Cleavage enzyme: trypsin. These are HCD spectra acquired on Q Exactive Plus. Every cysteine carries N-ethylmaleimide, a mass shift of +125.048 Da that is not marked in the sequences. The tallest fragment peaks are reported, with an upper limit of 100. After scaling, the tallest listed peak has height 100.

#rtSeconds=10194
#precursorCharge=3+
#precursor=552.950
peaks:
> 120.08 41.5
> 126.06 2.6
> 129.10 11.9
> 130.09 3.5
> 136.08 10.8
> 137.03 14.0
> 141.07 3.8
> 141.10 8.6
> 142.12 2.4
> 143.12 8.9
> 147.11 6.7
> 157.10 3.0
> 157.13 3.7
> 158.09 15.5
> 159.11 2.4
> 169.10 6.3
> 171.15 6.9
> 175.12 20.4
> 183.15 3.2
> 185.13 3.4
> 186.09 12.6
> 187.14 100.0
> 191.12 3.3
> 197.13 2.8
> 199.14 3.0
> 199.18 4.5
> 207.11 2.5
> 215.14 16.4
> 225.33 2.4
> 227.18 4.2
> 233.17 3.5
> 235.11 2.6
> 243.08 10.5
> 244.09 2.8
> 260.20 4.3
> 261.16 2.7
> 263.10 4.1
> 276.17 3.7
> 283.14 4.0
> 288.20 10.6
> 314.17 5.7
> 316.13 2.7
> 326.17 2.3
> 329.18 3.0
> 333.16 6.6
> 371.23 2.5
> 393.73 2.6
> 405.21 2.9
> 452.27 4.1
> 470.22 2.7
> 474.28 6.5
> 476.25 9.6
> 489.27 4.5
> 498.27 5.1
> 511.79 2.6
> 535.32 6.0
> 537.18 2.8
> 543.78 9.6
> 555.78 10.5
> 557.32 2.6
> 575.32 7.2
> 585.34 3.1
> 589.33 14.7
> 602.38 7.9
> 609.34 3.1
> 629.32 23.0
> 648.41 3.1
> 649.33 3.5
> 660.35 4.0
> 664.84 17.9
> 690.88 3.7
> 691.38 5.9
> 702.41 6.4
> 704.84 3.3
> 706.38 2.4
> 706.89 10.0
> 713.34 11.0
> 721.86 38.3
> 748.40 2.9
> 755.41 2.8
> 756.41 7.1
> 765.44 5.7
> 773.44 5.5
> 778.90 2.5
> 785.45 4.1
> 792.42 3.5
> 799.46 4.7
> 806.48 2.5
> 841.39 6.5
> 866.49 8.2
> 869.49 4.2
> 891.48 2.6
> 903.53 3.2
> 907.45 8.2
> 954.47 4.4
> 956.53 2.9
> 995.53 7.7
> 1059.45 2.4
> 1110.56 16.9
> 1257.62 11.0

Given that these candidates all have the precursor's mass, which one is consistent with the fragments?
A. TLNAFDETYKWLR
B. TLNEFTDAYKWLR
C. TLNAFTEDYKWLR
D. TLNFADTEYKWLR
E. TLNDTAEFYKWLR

Answer: A, TLNAFDETYKWLR. Matches among the b and y ions: 16 for A, 10 for B, 13 for C, 14 for D and 9 for E.

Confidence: very high, 99%
Peak annotations:
ion	m/z
imm(F)	120.08
imm(Y)	136.08
y1-NH3	158.09
y1	175.12
internal NA	186.09
a2	187.14
b2-H2O	197.13
b2	215.14
internal FD-CO	235.11
internal FD	263.10
y2	288.20
b3	329.18
internal NAF	333.16
y3	474.28
y7-H2O++	489.27
y7++	498.27
y8++	555.78
y4	602.38
y9++	629.32
y10++	664.84
y11-NH3++	713.34
y11++	721.86
y5	765.44
y6	866.49
y7	995.53
y8	1110.56
y9	1257.62